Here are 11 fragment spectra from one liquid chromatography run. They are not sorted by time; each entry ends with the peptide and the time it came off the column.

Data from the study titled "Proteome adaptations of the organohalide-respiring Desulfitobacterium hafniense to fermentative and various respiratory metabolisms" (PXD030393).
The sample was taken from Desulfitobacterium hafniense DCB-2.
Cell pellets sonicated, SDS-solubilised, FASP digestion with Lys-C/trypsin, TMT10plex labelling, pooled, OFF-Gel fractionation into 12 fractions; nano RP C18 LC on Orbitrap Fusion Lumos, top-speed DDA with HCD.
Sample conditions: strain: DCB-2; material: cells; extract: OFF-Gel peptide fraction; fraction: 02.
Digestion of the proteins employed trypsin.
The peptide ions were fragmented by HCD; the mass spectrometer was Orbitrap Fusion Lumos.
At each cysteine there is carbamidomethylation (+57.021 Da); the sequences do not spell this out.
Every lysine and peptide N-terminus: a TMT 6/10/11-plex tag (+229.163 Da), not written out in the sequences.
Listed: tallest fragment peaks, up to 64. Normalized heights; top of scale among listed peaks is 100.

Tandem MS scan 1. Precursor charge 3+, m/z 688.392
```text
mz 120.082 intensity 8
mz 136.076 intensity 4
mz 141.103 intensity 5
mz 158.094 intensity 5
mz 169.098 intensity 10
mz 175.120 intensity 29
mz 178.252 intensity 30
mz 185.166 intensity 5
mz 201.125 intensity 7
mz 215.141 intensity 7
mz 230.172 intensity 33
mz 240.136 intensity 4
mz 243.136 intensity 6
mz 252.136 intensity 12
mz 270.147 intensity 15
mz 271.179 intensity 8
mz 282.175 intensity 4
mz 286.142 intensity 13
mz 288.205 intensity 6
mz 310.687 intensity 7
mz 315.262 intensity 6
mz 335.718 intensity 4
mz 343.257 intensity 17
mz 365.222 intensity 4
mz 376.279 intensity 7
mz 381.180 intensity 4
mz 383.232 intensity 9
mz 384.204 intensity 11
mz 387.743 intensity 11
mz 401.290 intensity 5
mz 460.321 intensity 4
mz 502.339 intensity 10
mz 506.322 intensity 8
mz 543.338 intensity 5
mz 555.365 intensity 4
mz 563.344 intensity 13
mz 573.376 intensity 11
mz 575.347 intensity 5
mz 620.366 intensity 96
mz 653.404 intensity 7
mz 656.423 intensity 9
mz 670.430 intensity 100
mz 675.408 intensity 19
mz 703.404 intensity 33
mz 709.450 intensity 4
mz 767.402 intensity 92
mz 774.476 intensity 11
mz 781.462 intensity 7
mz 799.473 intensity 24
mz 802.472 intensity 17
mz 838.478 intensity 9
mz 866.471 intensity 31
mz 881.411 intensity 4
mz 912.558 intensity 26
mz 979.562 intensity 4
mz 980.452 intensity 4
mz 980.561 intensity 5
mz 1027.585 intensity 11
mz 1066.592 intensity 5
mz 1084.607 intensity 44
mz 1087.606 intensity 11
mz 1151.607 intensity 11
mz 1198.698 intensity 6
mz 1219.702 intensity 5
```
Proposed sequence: IYGGM[Oxidation]VLGDLEPATLLR (prob. 99%)
Annotation: imm. Y (136.076), int PA-CO (141.103), y1-NH3 (158.094), int PA (169.098), y1 (175.120), int TL (215.141), intact tag (230.172), int LE (243.136), int PAT-H2O (252.136), int PAT (270.147), y2-NH3 (271.179), int LGD (286.142), y2 (288.205), a1 (315.262), y6++ (335.718), b1 (343.257), int PATL (383.232), y3 (401.290), y4 (502.339), b2 (506.322), y5-H2O (555.365), b3 (563.344), y5 (573.376), b4 (620.366), y6-NH3 (653.404), y6 (670.430), b5-CH4SO (703.404), b5 (767.402), y7-H2O (781.462), y7 (799.473), b6-CH4SO (802.472), a6 (838.478), b6 (866.471), y8 (912.558), b7 (979.562), y9 (1027.585), y10-H2O (1066.592), y10 (1084.607), b9-CH4SO (1087.606), b9 (1151.607)
Retention time: 116.7 min

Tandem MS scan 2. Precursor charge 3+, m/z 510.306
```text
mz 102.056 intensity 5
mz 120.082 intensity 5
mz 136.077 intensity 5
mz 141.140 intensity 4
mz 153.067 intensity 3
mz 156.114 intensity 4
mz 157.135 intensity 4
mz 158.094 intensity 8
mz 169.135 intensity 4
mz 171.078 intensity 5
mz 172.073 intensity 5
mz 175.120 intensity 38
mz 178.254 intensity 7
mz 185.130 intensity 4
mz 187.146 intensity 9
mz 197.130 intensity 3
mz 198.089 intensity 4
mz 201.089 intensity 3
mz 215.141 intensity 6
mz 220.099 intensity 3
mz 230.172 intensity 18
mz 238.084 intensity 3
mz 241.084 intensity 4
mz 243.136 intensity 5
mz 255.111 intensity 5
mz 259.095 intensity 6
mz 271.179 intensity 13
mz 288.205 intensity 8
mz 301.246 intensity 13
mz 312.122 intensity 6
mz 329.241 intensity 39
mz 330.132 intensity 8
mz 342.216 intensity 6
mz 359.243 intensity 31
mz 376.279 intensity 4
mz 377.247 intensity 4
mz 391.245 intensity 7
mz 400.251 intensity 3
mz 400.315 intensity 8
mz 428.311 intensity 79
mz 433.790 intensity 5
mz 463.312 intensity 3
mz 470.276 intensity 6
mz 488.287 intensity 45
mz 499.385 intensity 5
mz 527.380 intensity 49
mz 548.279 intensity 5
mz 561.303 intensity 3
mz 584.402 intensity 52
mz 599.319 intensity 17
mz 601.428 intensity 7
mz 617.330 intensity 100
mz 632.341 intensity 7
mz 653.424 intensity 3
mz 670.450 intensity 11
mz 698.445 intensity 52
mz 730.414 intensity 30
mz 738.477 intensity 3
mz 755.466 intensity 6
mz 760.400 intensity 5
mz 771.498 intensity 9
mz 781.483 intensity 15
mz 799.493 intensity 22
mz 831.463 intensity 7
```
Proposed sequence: VVVGNTLEEALR (prob. 99%)
Annotation: imm. E (102.056), int AL-CO (157.135), y1-NH3 (158.094), int GN (172.073), y1 (175.120), int AL (185.130), int TL-CO (187.146), int TL-H2O (197.130), int EA (201.089), int TL (215.141), intact tag (230.172), int EE-H2O (241.084), int LE (243.136), int EE (259.095), y2-NH3 (271.179), y2 (288.205), a1 (301.246), int EEA-H2O (312.122), b1 (329.241), int EEA (330.132), y3-NH3 (342.216), y3 (359.243), a2 (400.315), b2 (428.311), y4-H2O (470.276), y4 (488.287), a3 (499.385), b3 (527.380), b4 (584.402), y5-H2O (599.319), y5 (617.330), a5 (670.450), b5 (698.445), y6 (730.414), a6 (771.498), b6-H2O (781.483), b6 (799.493), y7 (831.463)
Retention time: 95.2 min

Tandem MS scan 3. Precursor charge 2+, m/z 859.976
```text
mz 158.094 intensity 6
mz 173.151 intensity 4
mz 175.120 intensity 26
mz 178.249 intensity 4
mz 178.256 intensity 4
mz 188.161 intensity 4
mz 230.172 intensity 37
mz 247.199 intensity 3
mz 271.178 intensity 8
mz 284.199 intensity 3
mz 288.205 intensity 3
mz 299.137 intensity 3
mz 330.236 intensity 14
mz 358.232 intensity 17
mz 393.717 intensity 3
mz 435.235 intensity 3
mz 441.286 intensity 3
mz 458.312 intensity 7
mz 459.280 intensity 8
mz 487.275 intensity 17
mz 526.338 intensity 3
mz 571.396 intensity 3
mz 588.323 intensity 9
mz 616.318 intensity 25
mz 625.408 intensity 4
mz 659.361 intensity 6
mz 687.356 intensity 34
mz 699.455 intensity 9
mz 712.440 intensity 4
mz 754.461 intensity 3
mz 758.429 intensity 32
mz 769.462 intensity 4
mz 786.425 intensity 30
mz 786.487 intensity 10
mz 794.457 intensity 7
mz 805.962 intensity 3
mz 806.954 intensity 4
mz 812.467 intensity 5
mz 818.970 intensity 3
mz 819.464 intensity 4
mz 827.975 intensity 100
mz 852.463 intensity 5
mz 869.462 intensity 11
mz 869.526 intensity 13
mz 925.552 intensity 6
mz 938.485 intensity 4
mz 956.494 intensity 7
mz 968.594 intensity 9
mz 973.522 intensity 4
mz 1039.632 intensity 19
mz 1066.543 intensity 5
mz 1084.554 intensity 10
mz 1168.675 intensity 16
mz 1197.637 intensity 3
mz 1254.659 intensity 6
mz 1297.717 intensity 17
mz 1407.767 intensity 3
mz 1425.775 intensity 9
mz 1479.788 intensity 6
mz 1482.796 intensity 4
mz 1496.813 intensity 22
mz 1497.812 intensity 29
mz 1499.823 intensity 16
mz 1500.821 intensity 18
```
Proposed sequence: QEEAVM[Oxidation]SQIGLLR (prob. 99%)
Annotation: y1-NH3 (158.094), y1 (175.120), intact tag (230.172), y2-NH3 (271.178), int IGL (284.199), y2 (288.205), a1 (330.236), b1 (358.232), y4-NH3 (441.286), y4 (458.312), a2 (459.280), b2 (487.275), y5 (571.396), a3 (588.323), b3 (616.318), a4 (659.361), b4 (687.356), y6 (699.455), a5 (758.429), y7-NH3 (769.462), b5 (786.425), y7 (786.487), precursor-CH4SO++ (827.975), b6-CH4SO (869.462), y8-CH4SO (869.526), b7-CH4SO (956.494), y9-CH4SO (968.594), y10-CH4SO (1039.632), b8-CH4SO (1084.554), y11-CH4SO (1168.675), b9-CH4SO (1197.637), b10-CH4SO (1254.659), y12-CH4SO (1297.717)
Retention time: 83.6 min

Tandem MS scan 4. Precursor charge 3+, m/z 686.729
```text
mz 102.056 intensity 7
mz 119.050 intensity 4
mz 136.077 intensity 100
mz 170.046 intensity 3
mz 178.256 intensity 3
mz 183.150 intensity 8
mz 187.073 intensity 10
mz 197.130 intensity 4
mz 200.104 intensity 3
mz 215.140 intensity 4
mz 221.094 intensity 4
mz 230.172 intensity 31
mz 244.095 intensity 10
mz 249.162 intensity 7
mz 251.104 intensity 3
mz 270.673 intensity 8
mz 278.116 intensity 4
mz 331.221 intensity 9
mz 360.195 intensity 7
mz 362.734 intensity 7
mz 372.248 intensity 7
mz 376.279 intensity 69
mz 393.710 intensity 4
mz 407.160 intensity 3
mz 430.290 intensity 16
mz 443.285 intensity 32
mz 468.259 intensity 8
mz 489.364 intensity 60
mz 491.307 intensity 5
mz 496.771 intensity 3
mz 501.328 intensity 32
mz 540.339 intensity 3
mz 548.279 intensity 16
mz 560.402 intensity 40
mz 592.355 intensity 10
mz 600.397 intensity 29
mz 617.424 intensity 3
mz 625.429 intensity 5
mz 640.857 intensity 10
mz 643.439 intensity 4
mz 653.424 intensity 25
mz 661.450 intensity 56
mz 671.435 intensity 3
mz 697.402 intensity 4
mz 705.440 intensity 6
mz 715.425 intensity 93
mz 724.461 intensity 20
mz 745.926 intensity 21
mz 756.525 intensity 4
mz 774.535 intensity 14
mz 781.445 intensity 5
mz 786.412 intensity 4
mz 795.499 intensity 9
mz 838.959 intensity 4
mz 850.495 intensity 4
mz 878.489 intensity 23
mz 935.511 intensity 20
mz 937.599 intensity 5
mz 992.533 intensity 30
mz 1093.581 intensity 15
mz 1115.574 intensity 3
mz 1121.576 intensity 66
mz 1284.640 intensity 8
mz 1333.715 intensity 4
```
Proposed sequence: TVAVDYGGEYLTAIK (prob. 99%)
Annotation: imm. E (102.056), imm. Y (136.077), int GE (187.073), int LT-H2O (197.130), int LT (215.140), int YG (221.094), intact tag (230.172), int GGE (244.095), int YGG (278.116), b1 (331.221), y1 (376.279), int YGGE (407.160), b2 (430.290), y2 (489.364), b3 (501.328), y3 (560.402), b4 (600.397), y4-H2O (643.439), y4 (661.450), b5 (715.425), y5-H2O (756.525), y5 (774.535), a6 (850.495), b6 (878.489), b7 (935.511), y6 (937.599), b8 (992.533), a9 (1093.581), b9 (1121.576), b10 (1284.640)
Retention time: 101.4 min

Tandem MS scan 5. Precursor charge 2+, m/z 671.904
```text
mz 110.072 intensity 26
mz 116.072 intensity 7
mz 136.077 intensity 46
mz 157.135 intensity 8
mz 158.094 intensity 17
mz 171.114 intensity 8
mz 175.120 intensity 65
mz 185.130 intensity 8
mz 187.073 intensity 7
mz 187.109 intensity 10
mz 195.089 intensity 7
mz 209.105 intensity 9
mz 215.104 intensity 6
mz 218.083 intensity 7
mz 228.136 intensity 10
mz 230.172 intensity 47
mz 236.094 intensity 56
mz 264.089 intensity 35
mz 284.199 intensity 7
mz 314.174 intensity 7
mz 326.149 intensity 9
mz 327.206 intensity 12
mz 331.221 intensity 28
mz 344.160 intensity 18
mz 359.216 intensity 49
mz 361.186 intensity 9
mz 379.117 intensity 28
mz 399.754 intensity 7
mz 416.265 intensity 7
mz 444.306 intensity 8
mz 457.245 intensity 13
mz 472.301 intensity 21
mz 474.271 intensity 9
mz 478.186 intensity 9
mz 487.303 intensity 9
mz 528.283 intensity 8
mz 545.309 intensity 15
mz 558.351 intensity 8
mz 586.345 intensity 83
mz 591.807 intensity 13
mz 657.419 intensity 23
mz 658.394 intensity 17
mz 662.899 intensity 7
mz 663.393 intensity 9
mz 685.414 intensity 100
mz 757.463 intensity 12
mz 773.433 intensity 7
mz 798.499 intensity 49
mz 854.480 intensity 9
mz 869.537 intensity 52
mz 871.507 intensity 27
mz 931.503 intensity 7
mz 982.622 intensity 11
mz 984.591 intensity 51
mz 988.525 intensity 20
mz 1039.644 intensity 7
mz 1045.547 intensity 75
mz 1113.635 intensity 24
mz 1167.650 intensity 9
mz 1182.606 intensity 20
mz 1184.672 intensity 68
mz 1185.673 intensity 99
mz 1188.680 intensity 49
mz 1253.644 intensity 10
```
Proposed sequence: ELNVIALGER (prob. 99%)
Annotation: int IA-CO (157.135), y1-NH3 (158.094), int LG (171.114), y1 (175.120), int IA (185.130), int GE (187.073), int LN (228.136), intact tag (230.172), int VIA (284.199), int LNV (327.206), a1 (331.221), y3-NH3 (344.160), b1 (359.216), y3 (361.186), a2 (444.306), y4-NH3 (457.245), b2 (472.301), y4 (474.271), y5-NH3 (528.283), y5 (545.309), a3 (558.351), b3 (586.345), a4 (657.419), y6 (658.394), precursor-H2O++ (662.899), precursor-NH3++ (663.393), b4 (685.414), y7 (757.463), b5 (798.499), y8-NH3 (854.480), b6 (869.537), y8 (871.507), b7 (982.622), y9 (984.591), b8 (1039.644)
Retention time: 91.1 min

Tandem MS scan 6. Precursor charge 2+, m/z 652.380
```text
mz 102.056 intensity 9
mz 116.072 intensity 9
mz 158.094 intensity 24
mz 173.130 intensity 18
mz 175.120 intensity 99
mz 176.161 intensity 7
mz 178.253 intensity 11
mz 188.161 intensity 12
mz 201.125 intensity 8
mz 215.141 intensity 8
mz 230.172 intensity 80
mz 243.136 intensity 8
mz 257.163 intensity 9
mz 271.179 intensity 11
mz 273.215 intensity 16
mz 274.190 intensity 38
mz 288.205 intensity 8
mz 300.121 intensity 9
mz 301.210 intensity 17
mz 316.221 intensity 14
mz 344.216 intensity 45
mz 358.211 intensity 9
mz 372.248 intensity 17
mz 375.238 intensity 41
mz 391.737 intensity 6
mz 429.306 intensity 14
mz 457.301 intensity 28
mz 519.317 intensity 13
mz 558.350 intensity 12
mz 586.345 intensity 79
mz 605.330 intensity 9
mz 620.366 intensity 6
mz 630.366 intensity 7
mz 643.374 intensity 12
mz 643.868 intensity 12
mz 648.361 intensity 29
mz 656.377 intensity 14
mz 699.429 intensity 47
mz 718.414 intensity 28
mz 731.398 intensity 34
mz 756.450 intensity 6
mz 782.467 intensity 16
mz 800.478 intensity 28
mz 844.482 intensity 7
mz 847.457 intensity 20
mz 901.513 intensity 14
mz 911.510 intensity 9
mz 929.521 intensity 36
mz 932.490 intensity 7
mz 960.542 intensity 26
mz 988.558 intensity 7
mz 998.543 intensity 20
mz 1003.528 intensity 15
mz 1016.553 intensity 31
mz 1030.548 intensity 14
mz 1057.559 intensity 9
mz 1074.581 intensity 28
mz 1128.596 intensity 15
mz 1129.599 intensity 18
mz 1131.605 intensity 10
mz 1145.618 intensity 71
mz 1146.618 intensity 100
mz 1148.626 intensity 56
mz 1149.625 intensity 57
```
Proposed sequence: NLELTESIR (prob. 99%)
Annotation: imm. E (102.056), y1-NH3 (158.094), int SI-CO (173.130), y1 (175.120), int SI (201.125), int LT (215.141), intact tag (230.172), int LE (243.136), y2-NH3 (271.179), y2 (288.205), a1 (316.221), b1 (344.216), y3-NH3 (358.211), y3 (375.238), a2 (429.306), b2 (457.301), a3 (558.350), b3 (586.345), y5 (605.330), precursor-H2O++ (643.374), precursor-NH3++ (643.868), b4 (699.429), y6 (718.414), b5-H2O (782.467), b5 (800.478), y7 (847.457), b6-H2O (911.510), b6 (929.521), y8 (960.542), a7 (988.558), b7-H2O (998.543), b7 (1016.553)
Retention time: 80.7 min

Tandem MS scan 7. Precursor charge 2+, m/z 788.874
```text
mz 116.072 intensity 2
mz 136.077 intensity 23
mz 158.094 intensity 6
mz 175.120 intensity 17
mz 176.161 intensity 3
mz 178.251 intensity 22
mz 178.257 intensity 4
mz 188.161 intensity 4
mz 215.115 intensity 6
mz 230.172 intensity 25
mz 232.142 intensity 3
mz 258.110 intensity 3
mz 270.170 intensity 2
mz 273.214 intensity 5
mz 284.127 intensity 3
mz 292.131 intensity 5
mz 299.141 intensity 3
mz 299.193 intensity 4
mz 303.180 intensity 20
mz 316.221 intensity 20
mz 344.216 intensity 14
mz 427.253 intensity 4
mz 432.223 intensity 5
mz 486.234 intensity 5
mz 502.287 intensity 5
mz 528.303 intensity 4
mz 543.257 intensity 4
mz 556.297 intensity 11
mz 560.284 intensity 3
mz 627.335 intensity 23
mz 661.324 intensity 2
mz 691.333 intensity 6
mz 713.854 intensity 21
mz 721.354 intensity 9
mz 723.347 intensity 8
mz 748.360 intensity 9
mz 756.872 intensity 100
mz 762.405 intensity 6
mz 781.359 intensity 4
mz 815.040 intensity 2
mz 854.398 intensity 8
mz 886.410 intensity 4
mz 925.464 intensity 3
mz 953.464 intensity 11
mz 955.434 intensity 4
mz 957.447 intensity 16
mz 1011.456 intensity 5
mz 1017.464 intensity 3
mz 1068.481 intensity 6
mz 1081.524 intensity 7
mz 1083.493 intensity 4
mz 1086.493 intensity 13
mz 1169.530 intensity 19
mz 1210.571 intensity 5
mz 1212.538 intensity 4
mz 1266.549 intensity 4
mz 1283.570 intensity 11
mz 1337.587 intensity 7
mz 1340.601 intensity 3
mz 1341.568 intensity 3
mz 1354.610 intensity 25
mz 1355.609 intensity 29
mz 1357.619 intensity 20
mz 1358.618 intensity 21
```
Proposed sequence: NM[Oxidation]EAYYQEAGR (prob. 99%)
Annotation: imm. Y (136.077), y1-NH3 (158.094), y1 (175.120), y2-NH3 (215.115), intact tag (230.172), y2 (232.142), int EAG (258.110), y3 (303.180), a1 (316.221), b1 (344.216), b2-CH4SO (427.253), y4 (432.223), y5-NH3 (543.257), b3-CH4SO (556.297), y5 (560.284), b4-CH4SO (627.335), b4 (691.333), y6 (723.347), precursor-CH4SO++ (756.872), b5 (854.398), y7 (886.410), b6-CH4SO (953.464), y8 (957.447), b6 (1017.464), y9-H2O (1068.481), b7-CH4SO (1081.524), y9 (1086.493), y10-CH4SO (1169.530), b8-CH4SO (1210.571)
Retention time: 56.1 min

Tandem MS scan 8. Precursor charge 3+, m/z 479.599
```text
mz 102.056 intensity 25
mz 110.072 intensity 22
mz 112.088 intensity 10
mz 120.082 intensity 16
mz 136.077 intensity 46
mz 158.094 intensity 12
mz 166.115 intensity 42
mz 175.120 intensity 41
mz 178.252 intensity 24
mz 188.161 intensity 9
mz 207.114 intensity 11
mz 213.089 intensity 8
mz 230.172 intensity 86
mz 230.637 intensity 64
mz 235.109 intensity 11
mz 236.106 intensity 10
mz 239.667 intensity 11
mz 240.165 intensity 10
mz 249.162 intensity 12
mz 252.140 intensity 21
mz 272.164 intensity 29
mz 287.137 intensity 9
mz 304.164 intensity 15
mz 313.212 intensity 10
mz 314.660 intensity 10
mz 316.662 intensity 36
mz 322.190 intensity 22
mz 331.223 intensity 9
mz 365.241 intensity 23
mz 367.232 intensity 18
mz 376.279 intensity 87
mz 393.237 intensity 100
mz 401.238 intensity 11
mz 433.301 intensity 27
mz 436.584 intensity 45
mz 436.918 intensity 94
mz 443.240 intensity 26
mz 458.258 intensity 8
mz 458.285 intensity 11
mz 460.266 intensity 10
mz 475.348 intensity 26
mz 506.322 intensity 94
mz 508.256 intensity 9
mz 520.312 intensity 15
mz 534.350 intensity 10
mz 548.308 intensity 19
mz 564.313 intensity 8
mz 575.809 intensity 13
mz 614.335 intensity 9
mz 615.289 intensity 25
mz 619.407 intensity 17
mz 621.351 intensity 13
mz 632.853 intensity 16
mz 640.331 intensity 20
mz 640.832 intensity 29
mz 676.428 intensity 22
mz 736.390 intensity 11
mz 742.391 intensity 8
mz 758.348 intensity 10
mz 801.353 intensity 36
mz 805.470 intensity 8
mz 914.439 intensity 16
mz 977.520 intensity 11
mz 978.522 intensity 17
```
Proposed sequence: YILGEGDRRE (prob. 99%)
Annotation: imm. E (102.056), imm. R-NH3 (112.088), imm. Y (136.077), intact tag (230.172), y3++ (230.637), y2-NH3 (287.137), y2 (304.164), y5++ (316.662), a1 (365.241), b1 (393.237), y3-NH3 (443.240), y3 (460.266), b2 (506.322), y5-NH3 (615.289), b3 (619.407), b4 (676.428), y7-NH3 (801.353), b5 (805.470), y8-NH3 (914.439), b7 (977.520)
Retention time: 64.7 min

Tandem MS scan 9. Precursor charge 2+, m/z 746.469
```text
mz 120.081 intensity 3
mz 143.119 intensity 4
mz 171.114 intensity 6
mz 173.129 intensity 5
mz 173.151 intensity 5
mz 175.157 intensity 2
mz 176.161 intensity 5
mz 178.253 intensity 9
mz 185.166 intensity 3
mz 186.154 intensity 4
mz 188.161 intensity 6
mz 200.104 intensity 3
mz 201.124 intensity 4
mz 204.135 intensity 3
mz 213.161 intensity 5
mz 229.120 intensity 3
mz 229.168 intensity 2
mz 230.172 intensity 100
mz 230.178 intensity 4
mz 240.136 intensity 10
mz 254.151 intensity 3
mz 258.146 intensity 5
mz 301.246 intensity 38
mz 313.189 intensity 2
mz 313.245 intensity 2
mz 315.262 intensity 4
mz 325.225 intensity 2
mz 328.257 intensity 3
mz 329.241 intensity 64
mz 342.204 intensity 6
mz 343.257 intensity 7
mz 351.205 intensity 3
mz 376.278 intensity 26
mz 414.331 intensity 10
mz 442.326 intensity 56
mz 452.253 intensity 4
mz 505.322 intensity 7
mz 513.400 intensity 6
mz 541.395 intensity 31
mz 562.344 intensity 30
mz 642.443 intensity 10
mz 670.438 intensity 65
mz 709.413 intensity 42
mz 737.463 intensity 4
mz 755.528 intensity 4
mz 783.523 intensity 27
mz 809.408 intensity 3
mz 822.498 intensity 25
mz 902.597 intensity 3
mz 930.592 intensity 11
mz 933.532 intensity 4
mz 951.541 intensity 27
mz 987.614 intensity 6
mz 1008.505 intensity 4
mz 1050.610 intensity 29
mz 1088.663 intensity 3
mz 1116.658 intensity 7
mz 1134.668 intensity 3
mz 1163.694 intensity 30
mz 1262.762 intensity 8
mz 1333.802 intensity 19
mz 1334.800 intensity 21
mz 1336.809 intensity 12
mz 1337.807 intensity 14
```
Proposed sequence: VIVEIFGEK (prob. 99%)
Annotation: imm. F (120.081), int IV-CO (185.166), int VE-CO (201.124), int IV (213.161), int VE (229.120), intact tag (230.172), a1 (301.246), b1 (329.241), int IVE (342.204), y1 (376.278), a2 (414.331), b2 (442.326), y2 (505.322), a3 (513.400), b3 (541.395), y3 (562.344), a4 (642.443), b4 (670.438), y4 (709.413), precursor-H2O++ (737.463), a5 (755.528), b5 (783.523), y5 (822.498), a6 (902.597), b6 (930.592), y6-H2O (933.532), y6 (951.541), b7 (987.614), y7 (1050.610), a8 (1088.663), b8 (1116.658), y8 (1163.694)
Retention time: 111.5 min

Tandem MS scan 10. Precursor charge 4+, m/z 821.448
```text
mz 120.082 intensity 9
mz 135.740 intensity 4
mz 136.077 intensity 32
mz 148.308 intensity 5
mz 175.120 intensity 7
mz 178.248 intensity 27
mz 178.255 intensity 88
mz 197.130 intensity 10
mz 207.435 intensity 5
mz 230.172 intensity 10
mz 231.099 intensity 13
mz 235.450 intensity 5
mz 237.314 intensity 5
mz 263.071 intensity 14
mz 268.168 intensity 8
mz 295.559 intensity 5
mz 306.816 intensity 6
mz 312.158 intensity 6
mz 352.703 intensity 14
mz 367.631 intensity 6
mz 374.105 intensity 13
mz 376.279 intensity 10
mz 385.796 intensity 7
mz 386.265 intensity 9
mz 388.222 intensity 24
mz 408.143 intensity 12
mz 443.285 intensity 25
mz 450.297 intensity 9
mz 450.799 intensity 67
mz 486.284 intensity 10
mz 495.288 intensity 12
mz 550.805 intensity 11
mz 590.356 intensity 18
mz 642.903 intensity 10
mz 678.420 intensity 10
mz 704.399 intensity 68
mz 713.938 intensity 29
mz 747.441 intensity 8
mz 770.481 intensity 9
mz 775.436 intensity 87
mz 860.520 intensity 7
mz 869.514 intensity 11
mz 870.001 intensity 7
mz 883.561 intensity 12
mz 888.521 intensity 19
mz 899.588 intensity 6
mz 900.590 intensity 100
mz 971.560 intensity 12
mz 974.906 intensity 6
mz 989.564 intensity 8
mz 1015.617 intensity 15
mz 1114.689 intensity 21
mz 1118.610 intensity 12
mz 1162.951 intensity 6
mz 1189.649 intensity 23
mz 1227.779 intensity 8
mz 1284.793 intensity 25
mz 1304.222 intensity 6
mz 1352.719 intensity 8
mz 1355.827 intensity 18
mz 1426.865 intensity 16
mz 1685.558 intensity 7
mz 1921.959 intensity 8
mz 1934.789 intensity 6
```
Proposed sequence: GVGFNALTEAYEDM[Oxidation]IAAGIVDPAKVTR (prob. 99%)
Annotation: imm. F (120.082), imm. Y (136.077), y1 (175.120), intact tag (230.172), int TE (231.099), int DM[Oxidation] (263.071), int VDP (312.158), b2 (386.265), int YED (408.143), b3 (443.285), y6++ (450.799), b4 (590.356), y10++ (642.903), y11++ (678.420), b5 (704.399), y12++ (713.938), a6 (747.441), y13++ (770.481), b6 (775.436), a7 (860.520), y6-NH3 (883.561), b7 (888.521), y6 (900.590), b8-H2O (971.560), b8 (989.564), y7 (1015.617), y8 (1114.689), b9 (1118.610), b10 (1189.649), y9 (1227.779), y10 (1284.793), b11 (1352.719), y11 (1355.827), y12 (1426.865)
Retention time: 117.6 min

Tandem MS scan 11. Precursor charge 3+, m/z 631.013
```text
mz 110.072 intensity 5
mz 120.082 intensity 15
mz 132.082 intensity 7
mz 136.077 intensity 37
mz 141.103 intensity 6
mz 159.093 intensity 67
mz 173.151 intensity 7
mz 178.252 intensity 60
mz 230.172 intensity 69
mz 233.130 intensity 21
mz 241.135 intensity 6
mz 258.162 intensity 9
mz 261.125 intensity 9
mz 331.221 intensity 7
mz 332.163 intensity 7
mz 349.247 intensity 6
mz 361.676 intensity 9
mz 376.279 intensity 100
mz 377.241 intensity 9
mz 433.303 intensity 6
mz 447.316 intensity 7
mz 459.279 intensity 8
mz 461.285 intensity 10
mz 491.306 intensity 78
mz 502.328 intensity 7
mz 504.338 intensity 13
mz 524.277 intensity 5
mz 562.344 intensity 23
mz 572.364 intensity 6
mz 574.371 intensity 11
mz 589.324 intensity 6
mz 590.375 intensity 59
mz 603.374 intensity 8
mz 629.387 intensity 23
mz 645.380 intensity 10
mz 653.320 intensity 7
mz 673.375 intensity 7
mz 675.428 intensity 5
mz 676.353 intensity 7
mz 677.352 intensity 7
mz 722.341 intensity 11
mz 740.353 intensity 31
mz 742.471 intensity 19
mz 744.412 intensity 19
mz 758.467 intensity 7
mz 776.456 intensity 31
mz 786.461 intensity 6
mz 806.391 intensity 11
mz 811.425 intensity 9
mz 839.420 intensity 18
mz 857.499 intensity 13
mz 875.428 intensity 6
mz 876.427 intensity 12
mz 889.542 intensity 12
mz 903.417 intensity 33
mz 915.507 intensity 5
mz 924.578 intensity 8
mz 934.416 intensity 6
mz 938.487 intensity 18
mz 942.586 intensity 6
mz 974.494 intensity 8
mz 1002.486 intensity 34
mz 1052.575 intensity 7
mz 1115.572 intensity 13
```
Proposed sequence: FM[Oxidation]ESYVIWVDK (prob. 99%)
Annotation: imm. F (120.082), imm. Y (136.077), imm. W (159.093), intact tag (230.172), a1 (349.247), y1 (376.279), b1 (377.241), y2 (491.306), b2 (524.277), y3-H2O (572.364), b3-CH4SO (589.324), y3 (590.375), b3 (653.320), b4-CH4SO (676.353), b4-H2O (722.341), b4 (740.353), y4 (776.456), b5-CH4SO (839.420), a5 (875.428), y5 (889.542), b5 (903.417), b6-CH4SO (938.487), a6 (974.494), b6 (1002.486), b7 (1115.572)
Retention time: 108.0 min